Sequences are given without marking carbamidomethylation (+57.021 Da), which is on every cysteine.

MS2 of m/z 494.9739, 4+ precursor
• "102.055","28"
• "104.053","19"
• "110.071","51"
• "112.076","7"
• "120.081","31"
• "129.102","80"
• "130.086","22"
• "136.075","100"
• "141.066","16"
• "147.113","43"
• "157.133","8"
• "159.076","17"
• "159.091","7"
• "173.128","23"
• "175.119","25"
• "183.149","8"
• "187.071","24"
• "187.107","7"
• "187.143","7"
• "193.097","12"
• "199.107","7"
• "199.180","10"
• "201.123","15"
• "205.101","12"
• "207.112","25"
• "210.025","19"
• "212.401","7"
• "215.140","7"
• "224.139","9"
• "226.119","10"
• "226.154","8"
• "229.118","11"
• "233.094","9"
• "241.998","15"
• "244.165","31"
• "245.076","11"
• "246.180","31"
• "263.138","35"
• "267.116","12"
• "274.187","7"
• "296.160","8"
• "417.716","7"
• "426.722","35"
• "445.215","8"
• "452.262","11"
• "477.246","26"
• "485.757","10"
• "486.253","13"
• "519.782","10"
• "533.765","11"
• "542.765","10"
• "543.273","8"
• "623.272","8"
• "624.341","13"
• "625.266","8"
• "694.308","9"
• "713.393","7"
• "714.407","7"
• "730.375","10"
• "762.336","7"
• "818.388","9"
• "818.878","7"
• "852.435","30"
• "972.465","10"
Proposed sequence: GELDEEGYMTPMHDKPK
Confidence: high
Formula: C84H129N21O30S2 | Calculated mass: 1975.8656 Da | Mass error: +0.5 ppm | Explained intensity: 51% | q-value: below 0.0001 | Protein match: Receptor tyrosine-protein kinase erbB-4 (Erbb4, Q61527) | Location: 1143-1159 | Protein's organism: Mus musculus | Observed mass: 1975.866 Da | Residues whose order the peaks leave open: G1-E2, L3-Y8, P11-M12, H13-K15
Fragment annotation: 136.075 -> imm. Y, 129.102 -> y1-H2O, 110.071 -> imm. H, 147.113 -> y1, 426.722 -> y7²⁺, 244.165 -> y2, 852.435 -> y7, 102.055 -> imm. E, 477.246 -> y8²⁺, 187.071 -> b2, 130.086 -> y1-NH3, 104.053 -> imm. M, 159.076 -> a2, 624.341 -> y5, 533.765 -> y9-H2O²⁺, 542.765 -> y9²⁺, 226.154 -> y2-H2O, 543.273 -> y9²⁺ M+1, 417.716 -> y7-H2O²⁺

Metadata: Organisms in this study: Mus musculus and Rattus norvegicus. The digesting enzyme was trypsin. Frag. method: HCD.